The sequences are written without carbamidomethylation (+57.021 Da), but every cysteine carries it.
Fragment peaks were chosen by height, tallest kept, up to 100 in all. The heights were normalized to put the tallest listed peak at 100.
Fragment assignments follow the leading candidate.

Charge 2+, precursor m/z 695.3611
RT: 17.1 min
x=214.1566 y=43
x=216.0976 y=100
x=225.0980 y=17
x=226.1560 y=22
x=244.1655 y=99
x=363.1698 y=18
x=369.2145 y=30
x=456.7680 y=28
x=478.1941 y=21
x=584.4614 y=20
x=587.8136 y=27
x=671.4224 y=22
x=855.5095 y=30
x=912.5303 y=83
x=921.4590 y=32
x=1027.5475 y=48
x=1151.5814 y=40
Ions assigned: 216.0976 b2; 244.1655 y2; 912.5303 y8; 1027.5475 y9; 855.5095 y7; 456.7680 y8++; 587.8136 y10++; 671.4224 y5; 226.1560 y2-H2O; 478.1941 b4; 363.1698 b3
Best candidate: TNFDGPSAK(+72.02)RPK
Match probability: 90%
Other possibilities: none found
PTMs: lactylation on K9 | Formula: C60H96N18O20 | Monoisotopic mass: 1388.7048 Da | Precursor error: +2.0 ppm | Share of listed intensity explained: 73% | Bonds covered: 6 of 11 | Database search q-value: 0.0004 | Protein: EKC/KEOPS complex subunit GON7 (GON7, Q9BXV9) | Position in protein: 86-97 | Measured neutral mass: 1388.708 Da

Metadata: The analysed material came from Homo sapiens. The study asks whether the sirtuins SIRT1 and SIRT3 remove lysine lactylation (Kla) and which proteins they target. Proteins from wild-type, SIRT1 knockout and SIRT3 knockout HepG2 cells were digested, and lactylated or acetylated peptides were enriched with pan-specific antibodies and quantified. The sample: strain: HepG2; material: cells; health: hepatoblastoma; genotype: SIRT1 knockout; extract: lysine lactylation peptide enrichment (pan anti-Kla). The protease here was trypsin. Instrument: Q Exactive HF (fragmentation by HCD).